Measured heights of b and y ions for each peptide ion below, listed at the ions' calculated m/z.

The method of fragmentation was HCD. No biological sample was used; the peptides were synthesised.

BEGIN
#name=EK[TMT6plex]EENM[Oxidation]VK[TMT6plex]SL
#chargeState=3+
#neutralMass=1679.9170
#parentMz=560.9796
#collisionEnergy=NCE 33
mz | norm. int. | label
132.102 | 3 | y1
219.134 | 11 | y2
308.679 | 2 | b3²⁺
373.200 | 2 | b4²⁺
411.751 | 4 | y5²⁺
430.222 | 12 | b5²⁺
468.773 | 4 | y6²⁺
487.308 | 26 | b2
503.739 | 22 | b6²⁺
553.273 | 3 | b7²⁺
576.392 | 100 | y3
616.350 | 22 | b3
675.460 | 43 | y4
731.902 | 5 | b8²⁺
745.393 | 23 | b4
822.496 | 7 | y5
859.436 | 9 | b5
936.539 | 5 | y6
1006.471 | 2 | b6
END

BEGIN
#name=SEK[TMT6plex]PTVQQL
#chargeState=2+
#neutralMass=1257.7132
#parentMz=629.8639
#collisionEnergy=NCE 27
mz | norm. int. | label
132.102 | 2 | y1
260.160 | 37 | y2
386.724 | 2 | b5²⁺
388.219 | 19 | y3
436.258 | 22 | b6²⁺
487.287 | 3 | y4
500.287 | 54 | b7²⁺
521.827 | 9 | y7²⁺
564.317 | 100 | b8²⁺
574.340 | 84 | b3
685.388 | 35 | y6
772.440 | 17 | b5
871.509 | 75 | b6
999.567 | 69 | b7
1042.646 | 2 | y7
END

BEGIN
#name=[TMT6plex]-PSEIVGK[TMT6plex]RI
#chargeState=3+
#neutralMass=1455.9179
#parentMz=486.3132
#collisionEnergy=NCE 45
mz | norm. int. | label
132.102 | 7 | y1
288.203 | 10 | y2
401.279 | 19 | y5²⁺
414.255 | 21 | b2
457.821 | 12 | y6²⁺
543.298 | 100 | b3
656.382 | 35 | b4
755.450 | 6 | b5
801.551 | 7 | y5
812.472 | 4 | b6
1130.709 | 5 | y8
END

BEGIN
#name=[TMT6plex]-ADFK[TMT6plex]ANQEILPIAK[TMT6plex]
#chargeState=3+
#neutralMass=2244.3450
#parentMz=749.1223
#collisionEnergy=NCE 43
mz | norm. int. | label
301.207 | 14 | b1
329.228 | 3 | y4²⁺
376.276 | 55 | y1
416.234 | 66 | b2
447.313 | 90 | y2
460.784 | 14 | b4²⁺
496.302 | 7 | b5²⁺
553.324 | 34 | b6²⁺
560.397 | 23 | y3
563.303 | 11 | b3
617.353 | 51 | b7²⁺
657.450 | 95 | y4
681.875 | 100 | b8²⁺
738.417 | 15 | b9²⁺
770.534 | 14 | y5
794.959 | 3 | b10²⁺
883.618 | 3 | y6
920.561 | 7 | b4
991.598 | 2 | b5
1105.641 | 4 | b6
1233.699 | 3 | b7
1362.742 | 5 | b8
END

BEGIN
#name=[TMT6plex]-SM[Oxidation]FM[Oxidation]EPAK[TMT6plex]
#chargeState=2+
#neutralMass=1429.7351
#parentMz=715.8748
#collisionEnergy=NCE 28
mz | norm. int. | label
317.202 | 23 | b1
376.276 | 32 | y1
447.313 | 3 | y2
464.238 | 12 | b2
544.366 | 100 | y3
557.777 | 3 | y7²⁺
611.306 | 11 | b3
673.408 | 20 | y4
758.341 | 6 | b4
820.444 | 8 | y5
887.384 | 24 | b5
967.512 | 8 | y6
1055.474 | 4 | b7
1114.547 | 4 | y7
END

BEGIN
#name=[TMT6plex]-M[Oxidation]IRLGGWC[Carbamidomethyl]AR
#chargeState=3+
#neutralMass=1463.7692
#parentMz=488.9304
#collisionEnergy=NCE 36
mz | norm. int. | label
175.119 | 75 | y1
246.156 | 14 | y2
296.637 | 5 | y4²⁺
323.699 | 9 | b3²⁺
325.147 | 3 | y5²⁺
353.658 | 2 | y6²⁺
377.206 | 16 | b1
406.187 | 37 | y3
410.200 | 3 | y7²⁺
437.263 | 14 | b6²⁺
490.290 | 11 | b2
530.302 | 8 | b7²⁺
544.793 | 39 | y9²⁺
592.266 | 22 | y4
610.318 | 11 | b8²⁺
649.287 | 35 | y5
706.309 | 100 | y6
819.393 | 51 | y7
END

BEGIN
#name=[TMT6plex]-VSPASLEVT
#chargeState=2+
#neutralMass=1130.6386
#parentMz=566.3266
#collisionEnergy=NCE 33
mz | norm. int. | label
120.066 | 8 | y1
219.134 | 20 | y2
329.239 | 9 | b1
416.271 | 14 | b2
584.361 | 27 | b4
671.393 | 78 | b5
784.477 | 41 | b6
913.519 | 100 | b7
END

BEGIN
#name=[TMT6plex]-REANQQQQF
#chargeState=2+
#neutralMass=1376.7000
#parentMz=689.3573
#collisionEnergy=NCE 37
mz | norm. int. | label
166.086 | 17 | y1
294.145 | 9 | y2
350.701 | 14 | b4²⁺
386.271 | 11 | b1
414.730 | 25 | b5²⁺
422.203 | 3 | y3
478.759 | 70 | b6²⁺
515.314 | 10 | b2
542.788 | 100 | b7²⁺
586.351 | 9 | b3
606.818 | 50 | b8²⁺
700.394 | 28 | b4
828.453 | 39 | b5
956.511 | 49 | b6
1084.570 | 30 | b7
1212.628 | 3 | b8
END

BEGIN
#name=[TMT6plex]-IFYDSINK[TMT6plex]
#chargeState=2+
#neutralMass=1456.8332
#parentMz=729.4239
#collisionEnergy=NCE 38
mz | norm. int. | label
343.254 | 100 | b1
376.276 | 39 | y1
490.319 | 97 | y2
603.403 | 15 | y3
653.386 | 17 | b3
690.435 | 70 | y4
768.413 | 65 | b4
805.462 | 23 | y5
855.445 | 23 | b5
968.529 | 32 | b6
1082.572 | 9 | b7
1115.593 | 41 | y7
END

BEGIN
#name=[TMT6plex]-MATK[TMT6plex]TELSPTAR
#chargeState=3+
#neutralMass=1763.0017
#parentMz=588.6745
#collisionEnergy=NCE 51
mz | norm. int. | label
175.119 | 100 | y1
246.156 | 15 | y2
266.148 | 2 | y5²⁺
347.204 | 3 | y3
361.211 | 51 | b1
432.248 | 31 | b2
444.257 | 27 | y4
445.780 | 19 | b4²⁺
496.304 | 12 | b5²⁺
531.289 | 17 | y5
533.295 | 20 | b3
560.825 | 44 | b6²⁺
616.364 | 2 | y9²⁺
617.367 | 8 | b7²⁺
644.373 | 19 | y6
660.883 | 2 | b8²⁺
773.415 | 7 | y7
874.463 | 11 | y8
1120.644 | 2 | b6
END

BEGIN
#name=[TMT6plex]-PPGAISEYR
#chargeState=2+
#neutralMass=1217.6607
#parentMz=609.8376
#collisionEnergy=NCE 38
mz | norm. int. | label
175.119 | 39 | y1
327.223 | 5 | b1
338.182 | 100 | y2
446.730 | 2 | y8²⁺
467.225 | 3 | y3
481.297 | 5 | b3
552.334 | 28 | b4
554.257 | 4 | y4
665.418 | 16 | b5
667.341 | 2 | y5
738.378 | 2 | y6
752.450 | 13 | b6
795.400 | 5 | y7
881.493 | 35 | b7
892.452 | 35 | y8
END

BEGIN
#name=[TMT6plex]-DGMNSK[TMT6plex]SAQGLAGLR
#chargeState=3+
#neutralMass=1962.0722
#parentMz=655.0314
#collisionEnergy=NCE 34
mz | norm. int. | label
175.119 | 67 | y1
689.363 | 33 | b9²⁺
717.874 | 33 | b10²⁺
774.416 | 33 | b11²⁺
809.935 | 100 | b12²⁺
838.446 | 67 | b13²⁺
894.988 | 33 | b14²⁺
END

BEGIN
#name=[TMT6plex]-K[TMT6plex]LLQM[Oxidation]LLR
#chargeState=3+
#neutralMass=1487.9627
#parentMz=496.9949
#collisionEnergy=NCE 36
mz | norm. int. | label
175.119 | 100 | y1
288.203 | 6 | y2
294.218 | 36 | b1²⁺
350.760 | 45 | b2²⁺
401.287 | 12 | y3
407.302 | 61 | b3²⁺
471.331 | 94 | b4²⁺
544.849 | 48 | b5²⁺
601.391 | 27 | b6²⁺
657.933 | 9 | b7²⁺
676.381 | 3 | y5
700.512 | 3 | b2
813.596 | 3 | b3
941.655 | 3 | b4
END

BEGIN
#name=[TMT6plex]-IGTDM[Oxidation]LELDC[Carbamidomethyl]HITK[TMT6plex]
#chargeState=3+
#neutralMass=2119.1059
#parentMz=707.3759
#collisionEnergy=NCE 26
mz | norm. int. | label
343.254 | 8 | b1
364.237 | 27 | y4²⁺
376.276 | 22 | y1
400.276 | 1 | b2
444.252 | 60 | y5²⁺
477.323 | 100 | y2
501.766 | 12 | y6²⁺
558.308 | 21 | y7²⁺
590.407 | 54 | y3
616.350 | 14 | b4
622.829 | 4 | y8²⁺
679.371 | 4 | y9²⁺
727.466 | 18 | y4
752.889 | 14 | y10²⁺
763.386 | 12 | b5
765.860 | 46 | b11²⁺
822.402 | 28 | b12²⁺
872.926 | 8 | b13²⁺
876.470 | 7 | b6
887.497 | 7 | y5
889.437 | 6 | y13²⁺
1002.524 | 9 | y6
1005.512 | 15 | b7
1115.608 | 4 | y7
1118.596 | 5 | b8
1233.623 | 20 | b9
1393.654 | 11 | b10
END